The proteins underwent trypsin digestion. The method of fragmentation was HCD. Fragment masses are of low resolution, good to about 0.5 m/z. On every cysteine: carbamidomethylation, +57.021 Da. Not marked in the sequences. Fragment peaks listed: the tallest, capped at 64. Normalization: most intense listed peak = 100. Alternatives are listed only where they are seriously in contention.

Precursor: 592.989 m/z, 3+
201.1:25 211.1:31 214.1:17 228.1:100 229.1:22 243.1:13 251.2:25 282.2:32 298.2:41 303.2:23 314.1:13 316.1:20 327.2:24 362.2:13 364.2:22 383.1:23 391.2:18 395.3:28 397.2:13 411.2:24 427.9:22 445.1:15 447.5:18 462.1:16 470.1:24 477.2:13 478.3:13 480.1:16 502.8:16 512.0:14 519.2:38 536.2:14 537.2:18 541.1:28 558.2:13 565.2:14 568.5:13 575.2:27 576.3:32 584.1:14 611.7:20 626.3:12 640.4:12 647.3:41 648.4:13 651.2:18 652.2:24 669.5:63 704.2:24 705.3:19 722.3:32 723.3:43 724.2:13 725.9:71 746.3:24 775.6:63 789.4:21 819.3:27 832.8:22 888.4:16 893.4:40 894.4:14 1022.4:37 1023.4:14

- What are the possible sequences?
  1. LNVLDSIEFVQSERK, probability 0.99

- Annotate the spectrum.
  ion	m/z
y2	303.2
y4	519.2
y5	647.3
y6	746.3
y7	893.4
y7 2+	447.5
y8	1022.4
y8 2+	512.0
y9 2+	568.5
y10 2+	611.7
y11 2+	669.5
y12 2+	725.9
y13 2+	775.6
y14 2+	832.8
b2	228.1
b3	327.2
b5-H2O	537.2
y5 M+1	648.4
y7 M+1	894.4
y8 M+1	1023.4

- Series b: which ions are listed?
  b2 and b3.